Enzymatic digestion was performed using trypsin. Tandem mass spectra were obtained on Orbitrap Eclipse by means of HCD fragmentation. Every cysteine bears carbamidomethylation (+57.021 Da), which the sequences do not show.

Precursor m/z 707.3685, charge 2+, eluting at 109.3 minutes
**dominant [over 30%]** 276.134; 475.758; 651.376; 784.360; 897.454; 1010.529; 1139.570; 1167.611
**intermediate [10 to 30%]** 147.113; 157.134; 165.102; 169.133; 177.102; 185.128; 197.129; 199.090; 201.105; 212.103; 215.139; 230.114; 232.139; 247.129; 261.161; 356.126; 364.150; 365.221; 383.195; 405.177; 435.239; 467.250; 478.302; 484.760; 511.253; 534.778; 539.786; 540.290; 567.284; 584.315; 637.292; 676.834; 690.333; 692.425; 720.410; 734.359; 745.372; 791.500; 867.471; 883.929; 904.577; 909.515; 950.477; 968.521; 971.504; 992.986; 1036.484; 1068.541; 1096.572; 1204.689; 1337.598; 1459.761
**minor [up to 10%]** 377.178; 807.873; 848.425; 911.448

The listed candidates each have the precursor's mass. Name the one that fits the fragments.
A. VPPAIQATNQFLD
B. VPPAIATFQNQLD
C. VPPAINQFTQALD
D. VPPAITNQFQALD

Option C: VPPAINQFTQALD.

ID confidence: very strong, 99%
What each peak is: a2 = 169.13; b2 = 197.13; y2 = 247.13; b4 = 365.22; b5 = 478.30; b7 = 720.41; b8 = 867.47; b9 = 968.52; b10 = 1096.57; b11 = 1167.61